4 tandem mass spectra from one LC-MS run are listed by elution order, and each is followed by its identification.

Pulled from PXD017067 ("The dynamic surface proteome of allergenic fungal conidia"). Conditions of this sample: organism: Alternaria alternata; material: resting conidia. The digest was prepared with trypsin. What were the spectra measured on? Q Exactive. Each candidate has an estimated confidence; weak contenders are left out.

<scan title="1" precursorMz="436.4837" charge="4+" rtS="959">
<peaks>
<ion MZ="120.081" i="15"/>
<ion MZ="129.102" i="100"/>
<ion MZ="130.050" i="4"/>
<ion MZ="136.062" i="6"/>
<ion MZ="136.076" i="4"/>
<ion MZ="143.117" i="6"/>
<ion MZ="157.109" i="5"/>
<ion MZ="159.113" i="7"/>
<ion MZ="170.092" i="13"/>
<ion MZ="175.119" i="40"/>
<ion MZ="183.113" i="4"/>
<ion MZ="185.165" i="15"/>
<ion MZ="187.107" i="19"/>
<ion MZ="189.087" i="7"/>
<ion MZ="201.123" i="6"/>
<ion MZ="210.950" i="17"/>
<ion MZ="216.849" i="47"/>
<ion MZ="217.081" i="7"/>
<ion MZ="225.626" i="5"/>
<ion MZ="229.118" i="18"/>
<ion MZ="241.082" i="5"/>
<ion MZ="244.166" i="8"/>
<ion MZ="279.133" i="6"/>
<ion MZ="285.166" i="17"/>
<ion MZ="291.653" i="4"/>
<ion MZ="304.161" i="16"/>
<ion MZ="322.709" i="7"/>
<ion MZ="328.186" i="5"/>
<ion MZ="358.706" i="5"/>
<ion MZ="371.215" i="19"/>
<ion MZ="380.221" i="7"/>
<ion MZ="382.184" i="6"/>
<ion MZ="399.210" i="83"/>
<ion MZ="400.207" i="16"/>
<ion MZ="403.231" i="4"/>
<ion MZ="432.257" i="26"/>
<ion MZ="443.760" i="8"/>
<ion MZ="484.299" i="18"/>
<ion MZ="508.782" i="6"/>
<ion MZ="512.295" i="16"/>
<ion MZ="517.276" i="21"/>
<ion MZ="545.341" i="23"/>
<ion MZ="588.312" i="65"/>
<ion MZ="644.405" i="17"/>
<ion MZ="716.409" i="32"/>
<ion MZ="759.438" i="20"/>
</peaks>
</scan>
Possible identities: {"RQNLSEEGLKANVER": "99%"}
Elemental formula: C71H123N25O26
Error: -0.8 ppm
Precursor neutral mass: 1741.906 Da
Marked peaks:
m/z 157.109: y1-H2O+
m/z 175.119: y1+
m/z 183.113: LS-H2O internal
m/z 189.087: SE-CO internal
m/z 201.123: LS internal
m/z 217.081: SE internal
m/z 229.118: VE internal
m/z 285.166: b2+
m/z 291.653: b5-NH3++
m/z 304.161: y2+
m/z 358.706: y6++
m/z 371.215: a3+
m/z 382.184: b3-NH3+
m/z 399.210: b3+
m/z 403.231: y3+
m/z 443.760: y8++
m/z 484.299: a4+
m/z 512.295: b4+
m/z 517.276: y4+
m/z 588.312: y5+
m/z 716.409: y6+

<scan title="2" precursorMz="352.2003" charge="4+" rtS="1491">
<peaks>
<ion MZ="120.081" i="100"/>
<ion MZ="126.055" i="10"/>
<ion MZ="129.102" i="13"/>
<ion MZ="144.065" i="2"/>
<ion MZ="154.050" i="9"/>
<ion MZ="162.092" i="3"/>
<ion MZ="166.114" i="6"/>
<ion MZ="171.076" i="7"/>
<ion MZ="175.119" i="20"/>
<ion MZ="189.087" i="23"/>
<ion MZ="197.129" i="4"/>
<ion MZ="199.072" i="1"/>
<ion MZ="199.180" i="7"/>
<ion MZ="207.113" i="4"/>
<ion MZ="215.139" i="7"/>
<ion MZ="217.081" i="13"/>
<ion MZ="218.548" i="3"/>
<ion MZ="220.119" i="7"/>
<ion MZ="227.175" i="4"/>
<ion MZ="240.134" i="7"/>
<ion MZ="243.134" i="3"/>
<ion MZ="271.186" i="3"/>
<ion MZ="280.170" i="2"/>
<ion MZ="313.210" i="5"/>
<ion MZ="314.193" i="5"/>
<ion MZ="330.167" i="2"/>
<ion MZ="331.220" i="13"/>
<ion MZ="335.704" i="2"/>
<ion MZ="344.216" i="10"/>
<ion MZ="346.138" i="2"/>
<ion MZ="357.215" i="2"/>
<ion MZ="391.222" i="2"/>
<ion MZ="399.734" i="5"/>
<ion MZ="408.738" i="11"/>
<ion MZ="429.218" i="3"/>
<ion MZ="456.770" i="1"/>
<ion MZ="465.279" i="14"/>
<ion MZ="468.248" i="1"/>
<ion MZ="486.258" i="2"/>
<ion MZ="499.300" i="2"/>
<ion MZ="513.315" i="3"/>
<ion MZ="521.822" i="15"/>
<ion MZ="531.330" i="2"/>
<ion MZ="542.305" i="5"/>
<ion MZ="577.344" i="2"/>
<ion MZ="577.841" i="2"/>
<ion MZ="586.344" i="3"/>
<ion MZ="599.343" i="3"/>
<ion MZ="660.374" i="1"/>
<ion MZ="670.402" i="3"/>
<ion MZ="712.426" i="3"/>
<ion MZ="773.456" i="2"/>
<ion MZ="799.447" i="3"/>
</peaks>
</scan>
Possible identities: {"FSELLEKIDRR": "99%"}
Elemental formula: C62H104N18O19
Error: -0.3 ppm
Precursor neutral mass: 1404.772 Da
Marked peaks:
m/z 120.081: Imm-F
m/z 166.114: y2++
m/z 175.119: y1+
m/z 189.087: SE-CO internal
m/z 199.072: SE-H2O internal
m/z 199.180: LL-CO internal
m/z 207.113: a2+
m/z 215.139: EL-CO internal
m/z 217.081: SE internal
m/z 227.175: LL internal
m/z 243.134: EL internal
m/z 280.170: y4++
m/z 313.210: y2-H2O+
m/z 314.193: y2-NH3+
m/z 330.167: SEL internal
m/z 331.220: y2+
m/z 335.704: y5-NH3++
m/z 344.216: y5++
m/z 346.138: b3-H2O+
m/z 357.215: KID internal
m/z 399.734: y6-H2O++
m/z 408.738: y6++
m/z 429.218: y3-NH3+
m/z 456.770: y7-NH3++
m/z 465.279: y7++
m/z 486.258: EKID internal
m/z 513.315: KIDR internal
m/z 521.822: y8++
m/z 542.305: y4-NH3+
m/z 577.344: y9-H2O++
m/z 577.841: y9-H2O++ iso1
m/z 586.344: y9++
m/z 670.402: y5-NH3+
m/z 799.447: y6-NH3+

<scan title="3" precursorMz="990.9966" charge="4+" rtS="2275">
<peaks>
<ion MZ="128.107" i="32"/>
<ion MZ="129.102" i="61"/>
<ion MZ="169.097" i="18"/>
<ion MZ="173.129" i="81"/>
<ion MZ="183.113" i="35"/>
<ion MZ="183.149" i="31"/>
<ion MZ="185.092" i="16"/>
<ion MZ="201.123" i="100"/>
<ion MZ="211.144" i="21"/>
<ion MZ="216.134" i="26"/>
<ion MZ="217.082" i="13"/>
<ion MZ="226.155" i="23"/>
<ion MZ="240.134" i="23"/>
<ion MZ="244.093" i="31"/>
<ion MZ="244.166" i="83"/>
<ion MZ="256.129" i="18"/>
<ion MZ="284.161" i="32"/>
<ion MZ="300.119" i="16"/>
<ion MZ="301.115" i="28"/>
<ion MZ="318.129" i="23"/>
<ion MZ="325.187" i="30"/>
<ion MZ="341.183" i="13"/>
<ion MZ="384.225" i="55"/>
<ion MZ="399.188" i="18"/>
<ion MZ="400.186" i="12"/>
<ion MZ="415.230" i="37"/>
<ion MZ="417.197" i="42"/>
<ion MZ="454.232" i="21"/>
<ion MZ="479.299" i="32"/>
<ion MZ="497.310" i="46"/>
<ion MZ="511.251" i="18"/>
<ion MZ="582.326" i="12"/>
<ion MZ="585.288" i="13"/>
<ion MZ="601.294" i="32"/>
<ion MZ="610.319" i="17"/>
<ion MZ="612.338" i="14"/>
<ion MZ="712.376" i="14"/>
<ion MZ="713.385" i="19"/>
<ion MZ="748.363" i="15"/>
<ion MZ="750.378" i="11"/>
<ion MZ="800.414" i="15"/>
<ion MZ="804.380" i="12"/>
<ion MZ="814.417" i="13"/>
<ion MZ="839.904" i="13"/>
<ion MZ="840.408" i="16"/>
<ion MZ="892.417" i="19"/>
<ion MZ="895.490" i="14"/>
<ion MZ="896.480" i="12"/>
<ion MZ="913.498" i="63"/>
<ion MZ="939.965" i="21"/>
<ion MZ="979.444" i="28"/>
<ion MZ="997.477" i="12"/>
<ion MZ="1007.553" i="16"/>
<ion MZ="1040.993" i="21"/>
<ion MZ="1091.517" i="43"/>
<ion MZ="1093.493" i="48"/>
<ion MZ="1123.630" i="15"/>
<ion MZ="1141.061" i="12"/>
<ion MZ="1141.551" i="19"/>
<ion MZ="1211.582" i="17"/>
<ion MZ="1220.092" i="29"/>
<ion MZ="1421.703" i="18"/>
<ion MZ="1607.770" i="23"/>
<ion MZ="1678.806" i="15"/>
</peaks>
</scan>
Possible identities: {"VTTDPASKIPINEGVGTVTSDSLAGESLKNSGSFGEGNPK": "99%"}
Elemental formula: C168H274N46O64
Error: -0.7 ppm
Source protein: SMP domain-containing protein (AA0117_g7295, A0A177DEP0)
Residues: 9-48
Precursor neutral mass: 3959.957 Da
Marked peaks:
m/z 129.102: y1-H2O+
m/z 169.097: PA internal
m/z 173.129: a2+
m/z 183.113: b2-H2O+
m/z 183.149: IP-CO internal
m/z 201.123: b2+
m/z 211.144: IP internal
m/z 216.134: SK internal
m/z 217.082: TD internal
m/z 226.155: y2-H2O+
m/z 244.093: NE internal
m/z 244.166: y2+
m/z 256.129: PAS internal
m/z 284.161: b3-H2O+
m/z 300.119: TTD-H2O internal
m/z 301.115: NEG internal
m/z 318.129: TTD internal
m/z 325.187: PIN internal
m/z 341.183: y3-NH3+
m/z 384.225: PASK internal
m/z 399.188: b4-H2O+
m/z 400.186: NEGV internal
m/z 415.230: y4+
m/z 417.197: b4+
m/z 454.232: PINE internal
m/z 497.310: PASKI internal
m/z 511.251: PINEG internal
m/z 585.288: b6+
m/z 601.294: y6+
m/z 610.319: PINEGV internal
m/z 712.376: b14++
m/z 748.363: y7+
m/z 800.414: b8+
m/z 804.380: y16++
m/z 839.904: y17++
m/z 840.408: y17++ iso1
m/z 892.417: y9+
m/z 895.490: b9-H2O+
m/z 896.480: b9-NH3+
m/z 913.498: b9+
m/z 939.965: y19++
m/z 979.444: y10+
m/z 997.477: y20++
m/z 1040.993: y21++
m/z 1091.517: y22++
m/z 1093.493: y11+
m/z 1123.630: b11+
m/z 1141.061: y23++
m/z 1211.582: y25-NH3++
m/z 1220.092: y25++
m/z 1421.703: y14+
m/z 1607.770: y16+
m/z 1678.806: y17+

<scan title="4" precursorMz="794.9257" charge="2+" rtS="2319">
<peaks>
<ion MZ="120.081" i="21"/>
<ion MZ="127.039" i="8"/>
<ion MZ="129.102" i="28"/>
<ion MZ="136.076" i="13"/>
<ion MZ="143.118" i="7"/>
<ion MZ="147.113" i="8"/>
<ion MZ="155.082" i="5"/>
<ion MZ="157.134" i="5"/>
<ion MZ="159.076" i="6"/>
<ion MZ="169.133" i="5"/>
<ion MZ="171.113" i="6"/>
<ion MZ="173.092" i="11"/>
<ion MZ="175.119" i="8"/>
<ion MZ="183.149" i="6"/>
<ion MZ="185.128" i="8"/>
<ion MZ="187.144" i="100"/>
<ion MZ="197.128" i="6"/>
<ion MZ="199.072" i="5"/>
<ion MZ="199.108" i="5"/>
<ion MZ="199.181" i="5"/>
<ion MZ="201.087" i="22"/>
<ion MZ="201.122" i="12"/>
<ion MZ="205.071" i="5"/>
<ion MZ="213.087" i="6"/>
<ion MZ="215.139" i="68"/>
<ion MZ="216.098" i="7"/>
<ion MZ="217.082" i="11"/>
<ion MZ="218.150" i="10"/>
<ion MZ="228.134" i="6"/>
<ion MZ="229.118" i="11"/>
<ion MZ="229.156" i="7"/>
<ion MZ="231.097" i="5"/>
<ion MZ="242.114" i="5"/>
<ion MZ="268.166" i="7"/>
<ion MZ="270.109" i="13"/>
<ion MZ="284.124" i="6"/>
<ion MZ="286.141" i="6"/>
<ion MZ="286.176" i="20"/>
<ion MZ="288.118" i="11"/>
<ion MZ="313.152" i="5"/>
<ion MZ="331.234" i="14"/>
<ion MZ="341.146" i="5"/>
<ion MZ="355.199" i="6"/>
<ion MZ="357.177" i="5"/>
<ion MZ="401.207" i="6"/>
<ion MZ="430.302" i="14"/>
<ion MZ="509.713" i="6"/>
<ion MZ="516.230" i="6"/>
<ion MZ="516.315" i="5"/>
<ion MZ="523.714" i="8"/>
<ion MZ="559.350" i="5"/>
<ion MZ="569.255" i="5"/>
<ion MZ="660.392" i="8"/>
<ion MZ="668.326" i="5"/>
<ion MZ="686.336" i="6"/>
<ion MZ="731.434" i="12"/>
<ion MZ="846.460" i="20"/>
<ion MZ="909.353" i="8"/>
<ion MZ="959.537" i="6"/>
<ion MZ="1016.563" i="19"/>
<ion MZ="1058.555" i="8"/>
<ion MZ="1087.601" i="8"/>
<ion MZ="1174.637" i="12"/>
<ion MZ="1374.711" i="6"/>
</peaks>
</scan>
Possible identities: {"TLAESAGLDATEVLAK": "99%"}
Elemental formula: C68H117N17O26
Error: +0.8 ppm
Precursor neutral mass: 1587.837 Da
Marked peaks:
m/z 129.102: y1-H2O+
m/z 143.118: GL-CO internal
m/z 147.113: y1+
m/z 155.082: AT-H2O internal
m/z 157.134: LA-CO internal
m/z 159.076: SA internal
m/z 171.113: GL internal
m/z 173.092: AT internal
m/z 185.128: LA internal
m/z 187.144: a2+
m/z 197.128: b2-H2O+
m/z 199.072: ES-H2O internal
m/z 201.087: AE internal
m/z 201.122: y2-NH3+
m/z 213.087: TE-H2O internal
m/z 215.139: b2+
m/z 216.098: SAG internal
m/z 217.082: ES internal
m/z 218.150: y2+
m/z 229.118: LD internal
m/z 231.097: TE internal
m/z 268.166: b3-H2O+
m/z 270.109: AES-H2O internal
m/z 286.141: GLD internal
m/z 286.176: b3+
m/z 288.118: AES internal
m/z 331.234: y3+
m/z 357.177: AGLD internal
m/z 430.302: y4+
m/z 559.350: y5+
m/z 660.392: y6+
m/z 731.434: y7+
m/z 846.460: y8+
m/z 959.537: y9+
m/z 1016.563: y10+
m/z 1087.601: y11+
m/z 1174.637: y12+
m/z 1374.711: y14+